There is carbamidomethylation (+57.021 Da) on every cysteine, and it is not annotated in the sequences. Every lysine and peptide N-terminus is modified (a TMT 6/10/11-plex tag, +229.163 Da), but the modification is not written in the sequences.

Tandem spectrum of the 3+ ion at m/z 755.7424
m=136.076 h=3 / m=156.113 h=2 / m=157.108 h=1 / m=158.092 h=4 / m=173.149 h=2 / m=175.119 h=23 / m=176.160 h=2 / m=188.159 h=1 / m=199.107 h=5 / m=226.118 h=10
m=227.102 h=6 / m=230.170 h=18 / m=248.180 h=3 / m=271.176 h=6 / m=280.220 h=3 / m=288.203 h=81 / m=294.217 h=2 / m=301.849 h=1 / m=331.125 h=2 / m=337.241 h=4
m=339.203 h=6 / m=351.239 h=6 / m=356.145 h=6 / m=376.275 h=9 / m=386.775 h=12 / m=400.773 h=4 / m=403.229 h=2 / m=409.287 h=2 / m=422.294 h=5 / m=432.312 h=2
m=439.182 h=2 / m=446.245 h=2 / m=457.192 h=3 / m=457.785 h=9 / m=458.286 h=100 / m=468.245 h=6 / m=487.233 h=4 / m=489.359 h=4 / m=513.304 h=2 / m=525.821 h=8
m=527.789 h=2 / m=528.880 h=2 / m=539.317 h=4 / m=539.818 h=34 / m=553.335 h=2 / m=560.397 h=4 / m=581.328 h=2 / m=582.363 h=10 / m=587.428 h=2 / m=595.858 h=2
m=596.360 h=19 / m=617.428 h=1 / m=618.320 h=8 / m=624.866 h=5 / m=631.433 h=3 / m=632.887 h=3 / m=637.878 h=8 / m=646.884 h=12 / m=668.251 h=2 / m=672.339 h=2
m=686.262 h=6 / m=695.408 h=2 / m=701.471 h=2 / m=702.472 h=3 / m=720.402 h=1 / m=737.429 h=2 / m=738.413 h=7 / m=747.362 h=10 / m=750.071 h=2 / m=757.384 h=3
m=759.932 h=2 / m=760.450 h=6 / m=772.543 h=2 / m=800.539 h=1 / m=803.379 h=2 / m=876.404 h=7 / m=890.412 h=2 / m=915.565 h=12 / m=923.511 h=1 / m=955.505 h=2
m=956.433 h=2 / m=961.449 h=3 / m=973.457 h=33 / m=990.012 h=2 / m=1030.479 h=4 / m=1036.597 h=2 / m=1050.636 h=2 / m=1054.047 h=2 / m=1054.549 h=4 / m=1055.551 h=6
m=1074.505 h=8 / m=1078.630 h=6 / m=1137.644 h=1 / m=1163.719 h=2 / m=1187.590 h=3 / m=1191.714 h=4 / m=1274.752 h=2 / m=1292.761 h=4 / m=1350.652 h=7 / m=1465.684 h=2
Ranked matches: {"KNVDYLTPEETNDLR": "99%"}
Molecular formula: C93[13C]8H163N23[15N]2O33
Error: -0.0 ppm
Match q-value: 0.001
Matched peaks:
* 458.286 = b4^2
* 288.203 = y2
* 539.818 = b5^2
* 973.457 = y8
* 175.119 = y1
* 596.360 = b6^2
* 230.170 = whole tag
* 646.884 = b7^2
* 915.565 = b4
* 747.362 = y6
* 1074.505 = y9
* 637.878 = b7-18^2
* 618.320 = y5
* 876.404 = y7
* 1350.652 = y11
* 1078.630 = b5
* 227.102 = int PE
* 271.176 = y2-17
* 356.145 = int PEE
* 351.239 = b2^2
* 686.262 = int PEETND
* 199.107 = int TP
* 158.092 = y1-17
* 487.233 = y8^2
* 400.773 = b3^2
* 1191.714 = b6
* 1292.761 = b7
* 1187.590 = y10
* 136.076 = immonium Y
* 457.192 = int TPEE
* 587.428 = b1
* 956.433 = y8-17
* 1465.684 = y12
* 701.471 = b2
* 331.125 = int TND
* 750.071 = precursor-17^3
* 695.408 = b8^2
* 1163.719 = a6
* 1274.752 = b7-18
* 759.932 = b9^2
* 403.229 = y3
* 1050.636 = a5
* 294.217 = b1^2
* 772.543 = a3
* 800.539 = b3
* 157.108 = y1-18

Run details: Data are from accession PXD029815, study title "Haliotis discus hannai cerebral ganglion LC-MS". The sample was sourced from Haliotis discus hannai. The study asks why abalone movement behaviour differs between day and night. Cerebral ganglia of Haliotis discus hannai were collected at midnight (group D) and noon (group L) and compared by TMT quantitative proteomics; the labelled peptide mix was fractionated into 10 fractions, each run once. Ganglia lysed in urea/SDS buffer, trypsin digested, desalted, TMT 10-plex labelled, high-pH C18 fractionated into 10 fractions; EASY-nLC 1200 with Q Exactive HF-X, positive DDA, top-40 HCD. Proteolysis: trypsin. Method used for fragmentation: HCD.